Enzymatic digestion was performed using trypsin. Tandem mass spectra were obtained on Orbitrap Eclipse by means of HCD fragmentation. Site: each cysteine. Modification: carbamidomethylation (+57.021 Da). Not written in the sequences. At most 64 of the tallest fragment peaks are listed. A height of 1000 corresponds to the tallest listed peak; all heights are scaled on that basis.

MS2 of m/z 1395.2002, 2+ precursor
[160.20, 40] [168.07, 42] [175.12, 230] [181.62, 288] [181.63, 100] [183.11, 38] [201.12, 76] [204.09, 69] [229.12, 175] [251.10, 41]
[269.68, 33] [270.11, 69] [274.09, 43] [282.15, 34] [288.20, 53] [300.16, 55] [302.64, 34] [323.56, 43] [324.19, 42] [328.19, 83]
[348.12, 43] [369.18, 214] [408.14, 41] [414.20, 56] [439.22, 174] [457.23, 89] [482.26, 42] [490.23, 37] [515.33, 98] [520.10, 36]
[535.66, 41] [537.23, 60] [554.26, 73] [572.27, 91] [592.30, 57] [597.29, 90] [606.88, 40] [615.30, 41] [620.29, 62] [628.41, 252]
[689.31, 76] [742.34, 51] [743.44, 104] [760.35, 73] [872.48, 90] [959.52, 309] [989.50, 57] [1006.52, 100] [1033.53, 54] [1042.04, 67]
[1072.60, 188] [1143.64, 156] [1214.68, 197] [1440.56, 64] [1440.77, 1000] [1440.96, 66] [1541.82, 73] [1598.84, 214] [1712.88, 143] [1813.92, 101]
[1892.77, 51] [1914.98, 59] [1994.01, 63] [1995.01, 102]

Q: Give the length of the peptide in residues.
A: 26 residues.

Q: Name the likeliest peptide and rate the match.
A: EVLDYSAPTTNGTPEAALSEDINLIR, probability 0.99

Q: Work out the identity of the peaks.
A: y1 175.12 | y2 288.20 | y4 515.33 | y5 628.41 | y6 743.44 | y7 872.48 | y8 959.52 | y9 1072.60 | y10 1143.64 | y11 1214.68 | y13 1440.77 | y14 1541.82 | y15 1598.84 | y16 1712.88 | y17 1813.92 | y18 1914.98 | y19(2+) 1006.52 | y20(2+) 1042.04 | b2 229.12 | b4 457.23 | b5 620.29 | y19-H2O 1994.01 | y19-NH3 1995.01 | y20-NH3(2+) 1033.53 | b3-H2O 324.19 | b4-H2O 439.22 | b6-H2O 689.31 | b7-H2O 760.35 | a2 201.12 | a5 592.30 | int YS 251.10 | int PTT-H2O 282.15 | int PTT 300.16 | int VLD 328.19 | int PEAA 369.18 | int PTTN 414.20 | int PEAAL 482.26 | int PTTNGT 572.27